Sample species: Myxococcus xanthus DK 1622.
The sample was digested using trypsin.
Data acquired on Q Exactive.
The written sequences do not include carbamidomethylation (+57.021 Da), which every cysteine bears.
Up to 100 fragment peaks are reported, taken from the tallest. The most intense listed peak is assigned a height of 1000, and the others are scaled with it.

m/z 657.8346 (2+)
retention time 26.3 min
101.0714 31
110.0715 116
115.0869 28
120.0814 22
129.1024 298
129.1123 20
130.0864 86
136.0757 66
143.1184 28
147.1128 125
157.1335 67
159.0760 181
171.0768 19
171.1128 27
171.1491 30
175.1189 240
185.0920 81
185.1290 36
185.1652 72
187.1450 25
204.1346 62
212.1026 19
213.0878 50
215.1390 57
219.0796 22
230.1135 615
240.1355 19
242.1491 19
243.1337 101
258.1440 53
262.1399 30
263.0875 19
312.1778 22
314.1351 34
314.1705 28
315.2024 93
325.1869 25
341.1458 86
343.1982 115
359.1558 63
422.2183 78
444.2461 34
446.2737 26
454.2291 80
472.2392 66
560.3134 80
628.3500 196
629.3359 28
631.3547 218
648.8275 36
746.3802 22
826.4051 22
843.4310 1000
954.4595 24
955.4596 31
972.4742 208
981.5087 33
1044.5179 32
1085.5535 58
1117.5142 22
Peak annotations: {"129.11": "immonium R", "143.12": "VA-CO internal", "157.13": "AL-CO internal", "159.08": "b2+", "171.11": "VA internal", "175.12": "y1+", "185.09": "PD-CO internal", "185.13": "AL internal", "212.10": "b3-H2O+", "213.09": "PD internal", "215.14": "LE-CO internal", "230.11": "b3+", "240.14": "GTV-H2O internal", "242.15": "GAL internal", "243.13": "LE internal", "258.14": "GTV internal", "314.17": "ALE internal", "315.20": "a4+", "325.19": "b4-H2O+", "341.15": "PDAG internal", "343.20": "b4+", "422.22": "y9++", "444.25": "a5+", "446.27": "y4+", "454.23": "b5-H2O+", "472.24": "b5+", "560.31": "y6+", "631.35": "y7+", "648.83": "prec-H2O++", "746.38": "y8+", "826.41": "y9-NH3+", "843.43": "y9+", "954.46": "y10-H2O+", "955.46": "y10-NH3+", "972.47": "y10+", "1085.55": "y11+"}
Assignment: TGALEPDAGGTVAR
Reliability: 99%
Other contenders: none close
Theoretical neutral mass: 1313.6575 Da | Precursor mass error: -2.2 ppm | Bond coverage: 9 of 13 | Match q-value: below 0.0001 | Source protein: FxsA-like protein (MXAN_5566, Q1D0W8) | Residues whose order the peaks leave open: T1-G2, T11-A13